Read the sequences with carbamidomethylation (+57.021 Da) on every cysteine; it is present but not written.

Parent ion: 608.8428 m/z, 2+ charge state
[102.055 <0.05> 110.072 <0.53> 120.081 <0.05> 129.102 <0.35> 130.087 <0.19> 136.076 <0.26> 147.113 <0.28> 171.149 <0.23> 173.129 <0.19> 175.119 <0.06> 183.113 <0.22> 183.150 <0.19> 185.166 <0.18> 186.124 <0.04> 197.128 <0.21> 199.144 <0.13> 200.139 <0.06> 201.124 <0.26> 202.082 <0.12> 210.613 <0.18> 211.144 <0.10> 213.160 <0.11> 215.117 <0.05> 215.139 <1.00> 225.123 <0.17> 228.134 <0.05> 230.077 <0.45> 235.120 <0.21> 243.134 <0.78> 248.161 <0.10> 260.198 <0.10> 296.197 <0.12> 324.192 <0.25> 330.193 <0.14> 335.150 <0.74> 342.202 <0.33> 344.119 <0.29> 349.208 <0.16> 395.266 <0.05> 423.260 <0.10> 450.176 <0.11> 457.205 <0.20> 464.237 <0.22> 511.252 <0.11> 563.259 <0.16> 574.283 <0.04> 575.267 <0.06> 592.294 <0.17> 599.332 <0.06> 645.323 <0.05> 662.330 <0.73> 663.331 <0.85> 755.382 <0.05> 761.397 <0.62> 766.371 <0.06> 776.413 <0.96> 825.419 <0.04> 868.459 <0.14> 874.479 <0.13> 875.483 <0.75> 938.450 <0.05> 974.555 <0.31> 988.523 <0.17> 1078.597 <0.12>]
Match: ELVVIAQDTTK
Match confidence: 99%
Calculated mass: 1215.6711 Da
Mass error: -0.0 ppm
Matched intensity: 51%
Protein's organism: Clostridioides difficile
Observed mass: 1215.671 Da
Stretches of unproven order: E1-L2
Identified fragments:
[102.055 <0.05> [a1] 110.072 <0.53> [?] 120.081 <0.05> [?] 129.102 <0.35> [y1-H2O] 130.087 <0.19> [y1-NH3] 136.076 <0.26> [?] 147.113 <0.28> [y1] 171.149 <0.23> [int VV-CO] 173.129 <0.19> [?] 175.119 <0.06> [?] 183.113 <0.22> [?] 183.150 <0.19> [?] 185.166 <0.18> [int LV-CO] 186.124 <0.04> [?] 197.128 <0.21> [?] 199.144 <0.13> [int VV] 200.139 <0.06> [?] 201.124 <0.26> [?] 202.082 <0.12> [?] 210.613 <0.18> [?] 211.144 <0.10> [?] 213.160 <0.11> [int LV] 215.117 <0.05> [?] 215.139 <1.00> [a2] 225.123 <0.17> [b2-H2O] 228.134 <0.05> [?] 230.077 <0.45> [?] 235.120 <0.21> [?] 243.134 <0.78> [b2] 248.161 <0.10> [y2] 260.198 <0.10> [?] 296.197 <0.12> [?] 324.192 <0.25> [b3-H2O] 330.193 <0.14> [?] 335.150 <0.74> [?] 342.202 <0.33> [b3] 344.119 <0.29> [?] 349.208 <0.16> [y3] 395.266 <0.05> [?] 423.260 <0.10> [b4-H2O] 450.176 <0.11> [?] 457.205 <0.20> [?] 464.237 <0.22> [y4] 511.252 <0.11> [?] 563.259 <0.16> [?] 574.283 <0.04> [y5-H2O] 575.267 <0.06> [y5-NH3] 592.294 <0.17> [y5] 599.332 <0.06> [?] 645.323 <0.05> [y6-H2O] 662.330 <0.73> [?] 663.331 <0.85> [y6] 755.382 <0.05> [?] 761.397 <0.62> [?] 766.371 <0.06> [?] 776.413 <0.96> [y7] 825.419 <0.04> [?] 868.459 <0.14> [?] 874.479 <0.13> [?] 875.483 <0.75> [y8] 938.450 <0.05> [?] 974.555 <0.31> [y9] 988.523 <0.17> [?] 1078.597 <0.12> [?]]

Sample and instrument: The analysed material came from Clostridioides difficile 630. Sample conditions: strain: 630; material: spores; extract: total spore proteins, urea 8 M. Digestion protease: trypsin. Instrument: Q Exactive HF (fragmentation by HCD).